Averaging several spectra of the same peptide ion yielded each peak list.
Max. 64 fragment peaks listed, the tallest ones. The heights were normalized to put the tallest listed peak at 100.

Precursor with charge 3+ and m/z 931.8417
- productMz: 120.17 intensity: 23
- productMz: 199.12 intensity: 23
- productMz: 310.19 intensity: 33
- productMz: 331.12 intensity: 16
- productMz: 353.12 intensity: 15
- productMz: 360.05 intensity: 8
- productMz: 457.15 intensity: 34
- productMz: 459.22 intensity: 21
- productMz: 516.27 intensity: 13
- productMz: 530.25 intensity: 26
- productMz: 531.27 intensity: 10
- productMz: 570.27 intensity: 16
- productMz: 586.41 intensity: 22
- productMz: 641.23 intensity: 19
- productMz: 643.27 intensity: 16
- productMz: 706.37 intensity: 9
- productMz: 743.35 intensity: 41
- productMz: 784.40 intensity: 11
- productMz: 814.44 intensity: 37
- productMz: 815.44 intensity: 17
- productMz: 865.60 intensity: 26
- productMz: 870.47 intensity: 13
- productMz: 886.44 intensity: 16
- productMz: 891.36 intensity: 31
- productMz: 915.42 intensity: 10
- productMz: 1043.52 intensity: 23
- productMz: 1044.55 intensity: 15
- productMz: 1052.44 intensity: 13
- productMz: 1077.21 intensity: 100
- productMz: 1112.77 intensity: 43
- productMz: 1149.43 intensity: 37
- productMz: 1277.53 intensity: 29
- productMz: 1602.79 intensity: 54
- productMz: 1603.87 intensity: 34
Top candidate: LDDLLAPVLLKPNSSSSSAAAAAAAAAAAR
Confidence: 0.90
Alternatives: none
Chemical formula: C120H205N35O41
Theoretical neutral mass: 2792.5032 Da
Share of listed intensity explained: 59%
Cleavages seen: 9 of 29
What each peak is:
457.15,b4
459.22,y5
530.25,y6
531.27,y6+i
570.27,b5
641.23,b6
743.35,y9
814.44,y10
815.44,y10+i
1043.52,y13
1044.55,y13+i
1052.44,b22-18(2+)
1077.21,y24(2+)
1112.77,y25(2+)
1602.79,y19
1603.87,y19+i

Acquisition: Sample species: Zea mays. Dissociation method: HCD. The fragment scans are low resolution (about ±0.5 m/z).